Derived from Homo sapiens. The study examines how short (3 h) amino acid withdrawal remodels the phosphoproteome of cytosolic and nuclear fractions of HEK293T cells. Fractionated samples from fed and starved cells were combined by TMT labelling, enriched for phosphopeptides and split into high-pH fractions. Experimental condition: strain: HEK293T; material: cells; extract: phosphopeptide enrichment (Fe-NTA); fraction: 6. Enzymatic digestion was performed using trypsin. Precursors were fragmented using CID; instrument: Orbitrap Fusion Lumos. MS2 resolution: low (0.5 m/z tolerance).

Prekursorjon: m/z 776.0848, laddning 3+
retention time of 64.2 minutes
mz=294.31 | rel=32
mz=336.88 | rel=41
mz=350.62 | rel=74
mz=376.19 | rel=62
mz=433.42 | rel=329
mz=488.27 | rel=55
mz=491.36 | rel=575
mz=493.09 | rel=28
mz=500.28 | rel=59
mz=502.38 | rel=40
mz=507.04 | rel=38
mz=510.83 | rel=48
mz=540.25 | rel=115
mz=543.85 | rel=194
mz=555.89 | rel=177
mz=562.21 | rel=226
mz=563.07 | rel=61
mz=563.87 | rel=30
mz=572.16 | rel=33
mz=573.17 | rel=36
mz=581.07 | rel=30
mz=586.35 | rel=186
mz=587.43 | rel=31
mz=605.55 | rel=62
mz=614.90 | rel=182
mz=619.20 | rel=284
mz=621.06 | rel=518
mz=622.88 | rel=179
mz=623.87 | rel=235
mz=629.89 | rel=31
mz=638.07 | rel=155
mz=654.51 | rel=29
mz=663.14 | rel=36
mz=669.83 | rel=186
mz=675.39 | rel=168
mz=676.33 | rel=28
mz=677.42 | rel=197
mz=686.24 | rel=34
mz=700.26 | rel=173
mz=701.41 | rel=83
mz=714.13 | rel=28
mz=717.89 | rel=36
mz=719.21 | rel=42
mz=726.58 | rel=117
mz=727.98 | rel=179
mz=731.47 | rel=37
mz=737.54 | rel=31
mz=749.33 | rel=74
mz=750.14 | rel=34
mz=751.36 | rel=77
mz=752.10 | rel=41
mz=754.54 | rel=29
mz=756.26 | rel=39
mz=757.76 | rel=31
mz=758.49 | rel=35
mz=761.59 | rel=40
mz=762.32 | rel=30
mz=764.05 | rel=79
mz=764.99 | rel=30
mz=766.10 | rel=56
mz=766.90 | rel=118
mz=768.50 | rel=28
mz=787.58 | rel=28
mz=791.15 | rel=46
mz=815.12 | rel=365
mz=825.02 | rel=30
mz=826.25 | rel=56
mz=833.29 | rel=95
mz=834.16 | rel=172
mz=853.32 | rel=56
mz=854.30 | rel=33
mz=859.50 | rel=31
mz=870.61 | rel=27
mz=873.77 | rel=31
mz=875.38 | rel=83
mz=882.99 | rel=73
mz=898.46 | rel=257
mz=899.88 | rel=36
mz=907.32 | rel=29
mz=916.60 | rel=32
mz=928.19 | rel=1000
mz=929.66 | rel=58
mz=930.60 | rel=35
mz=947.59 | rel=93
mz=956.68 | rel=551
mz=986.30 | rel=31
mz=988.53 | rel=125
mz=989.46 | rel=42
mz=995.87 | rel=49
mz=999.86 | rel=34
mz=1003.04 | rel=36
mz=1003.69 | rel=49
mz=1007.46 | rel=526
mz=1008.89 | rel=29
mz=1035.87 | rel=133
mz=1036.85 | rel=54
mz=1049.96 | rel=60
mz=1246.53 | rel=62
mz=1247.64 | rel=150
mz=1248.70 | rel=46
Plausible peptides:
1) [TMT6plex]-K[TMT6plex]LPS[Phospho]DSGDLEALEGK[TMT6plex], probable
2) [TMT6plex]-K[TMT6plex]LPSDS[Phospho]GDLEALEGK[TMT6plex], outside chance
PTMs: a TMT 6/10/11-plex tag on the N-terminus, a TMT 6/10/11-plex tag on K1, phosphorylation on S4 and a TMT 6/10/11-plex tag on K15; Mass error: -4.8 ppm; Backbone bonds with an ion: 8 of 14; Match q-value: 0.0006; From protein: Ribosome quality control complex subunit NEMF (NEMF, O60524); Location: 828-842; Organism: Homo sapiens; Observed mass: 2325.233 Da
Fragment ions (top candidate):
mz,ion
376.19,y_1
433.42,y_2
491.36,b_5-98(2+)
540.25,b_5(2+)
562.21,y_3
563.07,y_3 13C
621.06,b_8-98(2+)
669.83,b_8(2+)
675.39,y_4
676.33,y_4 13C
677.42,b_9-98(2+)
700.26,b_2
701.41,b_2 13C
726.58,b_9(2+)
834.16,b_12-98(2+)
875.38,y_6
898.46,b_13-98(2+)
947.59,b_13(2+) or b_4-17
988.53,y_7
989.46,y_7 13C
1247.64,y_10
1248.70,y_10 13C